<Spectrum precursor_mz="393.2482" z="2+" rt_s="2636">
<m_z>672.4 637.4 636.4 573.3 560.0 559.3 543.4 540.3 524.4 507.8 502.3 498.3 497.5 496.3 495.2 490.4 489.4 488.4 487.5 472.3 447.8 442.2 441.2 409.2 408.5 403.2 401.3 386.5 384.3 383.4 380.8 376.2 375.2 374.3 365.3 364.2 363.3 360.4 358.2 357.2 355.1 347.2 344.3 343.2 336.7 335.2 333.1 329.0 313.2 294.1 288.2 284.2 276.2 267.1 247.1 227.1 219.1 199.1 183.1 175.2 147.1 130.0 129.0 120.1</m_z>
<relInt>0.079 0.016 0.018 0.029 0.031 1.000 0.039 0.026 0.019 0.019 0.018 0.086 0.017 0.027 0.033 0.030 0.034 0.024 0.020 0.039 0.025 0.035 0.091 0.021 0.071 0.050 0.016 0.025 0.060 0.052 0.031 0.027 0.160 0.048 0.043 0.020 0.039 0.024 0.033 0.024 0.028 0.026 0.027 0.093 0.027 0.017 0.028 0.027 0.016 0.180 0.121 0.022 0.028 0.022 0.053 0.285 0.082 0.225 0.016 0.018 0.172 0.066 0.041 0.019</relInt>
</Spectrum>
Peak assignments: 559.3: y5; 227.1: b2; 199.1: a2; 288.2: y2; 498.3: b5; 672.4: y6; 403.2: y3; 365.3: b4-H2O; 284.2: b3; 175.2: y1
Matches:
  ILGVDIR (confidence 99%)
Chemical formula: C35H64N10O10; Precursor error: +1.5 ppm; Share of listed intensity explained: 47%; Bond coverage: 6 of 6; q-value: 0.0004; Neutral mass: 784.482 Da

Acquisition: Differential ultracentrifugation (10 000 S and 100 S), protein extraction, SDS-PAGE with 10 slices per lane, in-gel trypsin digestion, C18 ZipTip cleanup, Easy-nLC II nano-HPLC with LTQ Orbitrap Velos MS/MS. Experimental condition: run type: fraction series; organism: Methanosaeta and Candidatus Velamenicoccus archaeovorus (enrichment culture); material: cells; medium: methanogenic medium with limonene as carbon source; extract: 10 000 S pellet (10kS cells); fraction: gel slice 04. Enzyme used for proteolysis: trypsin. MS instrument: LTQ Orbitrap Velos | fragmentation: CID. The fragment scans are low resolution (about ±0.5 m/z).